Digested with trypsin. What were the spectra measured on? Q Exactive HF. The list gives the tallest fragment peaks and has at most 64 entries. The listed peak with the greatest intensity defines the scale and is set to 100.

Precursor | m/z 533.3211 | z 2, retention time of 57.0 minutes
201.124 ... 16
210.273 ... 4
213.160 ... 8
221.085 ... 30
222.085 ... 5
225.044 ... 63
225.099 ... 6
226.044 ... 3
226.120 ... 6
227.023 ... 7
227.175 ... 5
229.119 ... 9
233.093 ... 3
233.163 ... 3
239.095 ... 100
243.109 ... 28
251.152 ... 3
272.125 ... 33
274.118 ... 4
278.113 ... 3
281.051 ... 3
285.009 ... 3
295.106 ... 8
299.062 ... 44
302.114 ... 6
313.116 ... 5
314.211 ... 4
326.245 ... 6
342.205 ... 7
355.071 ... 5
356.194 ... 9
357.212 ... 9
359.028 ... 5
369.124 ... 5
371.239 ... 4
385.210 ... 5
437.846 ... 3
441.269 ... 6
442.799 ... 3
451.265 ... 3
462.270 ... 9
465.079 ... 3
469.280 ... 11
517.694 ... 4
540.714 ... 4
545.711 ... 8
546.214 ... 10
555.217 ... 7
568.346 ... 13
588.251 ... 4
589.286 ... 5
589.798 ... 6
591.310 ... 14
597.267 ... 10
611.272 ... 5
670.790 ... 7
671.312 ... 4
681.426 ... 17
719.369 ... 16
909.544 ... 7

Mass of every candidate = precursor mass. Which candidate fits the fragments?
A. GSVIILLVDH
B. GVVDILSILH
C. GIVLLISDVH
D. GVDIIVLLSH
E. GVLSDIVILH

Answer: D, GVDIIVLLSH.

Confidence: 99%
Ion assignments: b3 = 272.125 | y2 = 243.109 | y6 = 681.426 | y5 = 568.346 | y4 = 469.280 | y3 = 356.194 | a4 = 357.212 | y8 = 909.544 | internal DII = 342.205 | internal IIV = 326.245 | y2-H2O = 225.099 | internal VDII = 441.269 | b4 = 385.210 | internal LLS = 314.211 | y4-H2O = 451.265